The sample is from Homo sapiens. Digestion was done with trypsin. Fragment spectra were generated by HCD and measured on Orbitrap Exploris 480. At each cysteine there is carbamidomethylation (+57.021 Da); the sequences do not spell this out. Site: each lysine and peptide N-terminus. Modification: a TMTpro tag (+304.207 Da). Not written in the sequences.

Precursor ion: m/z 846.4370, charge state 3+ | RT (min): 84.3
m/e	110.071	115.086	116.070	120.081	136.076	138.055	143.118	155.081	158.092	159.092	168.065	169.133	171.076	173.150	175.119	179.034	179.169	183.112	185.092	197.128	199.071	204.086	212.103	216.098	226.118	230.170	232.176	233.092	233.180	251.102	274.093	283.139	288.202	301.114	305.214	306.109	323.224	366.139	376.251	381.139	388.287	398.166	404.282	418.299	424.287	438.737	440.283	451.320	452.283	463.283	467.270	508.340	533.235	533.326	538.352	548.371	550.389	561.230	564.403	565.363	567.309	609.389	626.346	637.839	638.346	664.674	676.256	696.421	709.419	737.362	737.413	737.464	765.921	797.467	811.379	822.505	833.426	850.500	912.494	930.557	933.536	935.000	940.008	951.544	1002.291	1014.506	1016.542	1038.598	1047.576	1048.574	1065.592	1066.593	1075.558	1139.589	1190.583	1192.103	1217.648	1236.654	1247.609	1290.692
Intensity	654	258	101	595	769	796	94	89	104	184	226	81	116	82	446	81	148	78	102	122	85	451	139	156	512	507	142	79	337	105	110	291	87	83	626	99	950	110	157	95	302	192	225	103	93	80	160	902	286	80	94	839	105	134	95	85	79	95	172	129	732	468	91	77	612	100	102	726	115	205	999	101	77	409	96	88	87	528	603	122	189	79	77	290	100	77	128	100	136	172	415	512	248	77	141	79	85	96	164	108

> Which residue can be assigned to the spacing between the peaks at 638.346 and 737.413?
The peaks are 99.067 apart, matching valine (V) with residue mass 99.068.

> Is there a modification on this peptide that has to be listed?
Yep: deamidation on N2.

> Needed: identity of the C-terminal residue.
Lysine (K)

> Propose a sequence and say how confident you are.
FN(deam)AVLTNPQGDYDTSTGK
Probability: 99%
Other possibilities: none in contention

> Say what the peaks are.
y1 451.320 | y2 508.340 | y3 609.389 | y4 696.421 | y5 797.467 | y6 912.494 | y7 1075.558 | y8 1190.583 | y9 1247.609 | b1 452.283 | b2 567.309 | b3 638.346 | b4 737.413 | b5 850.500 | b6 951.544 | b7 1065.592 | b9 1290.692 | b6-H2O 933.536 | b7-H2O 1047.576 | a1 424.287 | a4 709.419 | a5 822.505 | NP internal 212.103 | TN internal 216.098 | PQ internal 226.118 | PQG internal 283.139 | QGD internal 301.114 | PQGD internal 398.166 | PQGDY internal 561.230 | PQGDYD internal 676.256 | immonium F 120.081 | immonium Y 136.076 | cleaved tag 305.214 | b7-H2O isotope 1048.574 | b7 isotope 1066.593

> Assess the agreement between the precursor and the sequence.
Theory gives m/z 846.4387; the error is then -2.0 ppm.